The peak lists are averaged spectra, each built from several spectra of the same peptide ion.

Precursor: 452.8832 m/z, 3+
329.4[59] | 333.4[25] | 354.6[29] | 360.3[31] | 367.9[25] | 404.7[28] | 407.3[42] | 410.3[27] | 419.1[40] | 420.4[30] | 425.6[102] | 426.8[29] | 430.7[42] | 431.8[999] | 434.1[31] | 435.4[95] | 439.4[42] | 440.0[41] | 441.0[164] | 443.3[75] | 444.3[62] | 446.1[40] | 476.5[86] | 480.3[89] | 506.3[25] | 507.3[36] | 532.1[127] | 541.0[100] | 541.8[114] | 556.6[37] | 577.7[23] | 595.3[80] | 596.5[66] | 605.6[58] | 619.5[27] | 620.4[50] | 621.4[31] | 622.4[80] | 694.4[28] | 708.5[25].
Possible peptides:
1. M[Oxidation]EEDKLDFSVK | very high, 99%
Modifications: oxidation on M1
Monoisotopic mass: 1355.6279 Da
Share of listed intensity explained: 12%
Protein match: SAGA complex/transcription factor TFIID complex subunit Taf9 (taf9, Q09869)
Position in protein: 151-161
Species: Schizosaccharomyces pombe
Residues whose order the peaks leave open: M1-E2, D4-K5, F8-K11
Identified fragments:
329.4[59] [none] | 333.4[25] [none] | 354.6[29] [none] | 360.3[31] [none] | 367.9[25] [none] | 404.7[28] [none] | 407.3[42] [none] | 410.3[27] [none] | 419.1[40] [none] | 420.4[30] [none] | 425.6[102] [none] | 426.8[29] [none] | 430.7[42] [none] | 431.8[999] [none] | 434.1[31] [none] | 435.4[95] [none] | 439.4[42] [none] | 440.0[41] [none] | 441.0[164] [none] | 443.3[75] [none] | 444.3[62] [none] | 446.1[40] [none] | 476.5[86] [y8++] | 480.3[89] [y4+] | 506.3[25] [none] | 507.3[36] [none] | 532.1[127] [none] | 541.0[100] [y9++] | 541.8[114] [none] | 556.6[37] [none] | 577.7[23] [none] | 595.3[80] [y5+] | 596.5[66] [none] | 605.6[58] [none] | 619.5[27] [none] | 620.4[50] [none] | 621.4[31] [none] | 622.4[80] [none] | 694.4[28] [none] | 708.5[25] [y6+].

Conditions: The sample material stems from Schizosaccharomyces pombe. Fragmentation used: CID. Fragments were measured at unit resolution, so match them within 0.5 m/z.